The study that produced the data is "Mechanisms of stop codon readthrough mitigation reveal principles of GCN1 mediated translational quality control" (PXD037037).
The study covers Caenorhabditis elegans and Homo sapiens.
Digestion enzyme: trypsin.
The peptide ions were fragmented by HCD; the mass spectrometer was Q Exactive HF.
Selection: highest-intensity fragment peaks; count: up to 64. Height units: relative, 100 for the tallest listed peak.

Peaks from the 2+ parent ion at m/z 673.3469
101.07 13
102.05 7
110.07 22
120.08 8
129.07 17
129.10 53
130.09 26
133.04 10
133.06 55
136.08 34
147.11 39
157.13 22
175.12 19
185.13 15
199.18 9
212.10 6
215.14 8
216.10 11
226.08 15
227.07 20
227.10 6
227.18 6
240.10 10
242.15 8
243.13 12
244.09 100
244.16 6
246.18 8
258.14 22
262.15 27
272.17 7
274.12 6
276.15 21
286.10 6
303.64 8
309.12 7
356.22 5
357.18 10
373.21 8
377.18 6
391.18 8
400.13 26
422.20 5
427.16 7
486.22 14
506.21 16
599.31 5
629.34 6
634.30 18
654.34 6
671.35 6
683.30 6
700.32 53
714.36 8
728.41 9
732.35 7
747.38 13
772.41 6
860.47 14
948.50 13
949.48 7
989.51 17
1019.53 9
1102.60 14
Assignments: 147.11 is y1 +K, 276.15 is y2 +E, 391.18 is y3 +D, 506.21 is y4 +D, 634.30 is y5 +K, 747.38 is y6 +I, 860.47 is y7 +L, 989.51 is y8 +E, 1102.60 is y9 +L, 244.09 is b2 +DQ, 357.18 is b3 +L, 486.22 is b4 +E, 599.31 is b5 +L, 129.10 is y1-18, 130.09 is y1-17, 258.14 is y2-18, 226.08 is b2-18, 227.07 is b2-17, 216.10 is a2, 356.22 is internal LEL, 101.07 is imm Q, 102.05 is imm E
Rank 1: DQLELIKDDEK
Conf.: 0.99
Molecular formula: C57H96N14O23
Theoretical neutral mass: 1344.6773 Da
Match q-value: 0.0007
Precursor neutral mass: 1344.679 Da
Order not fixed by the main ion series: D1-Q2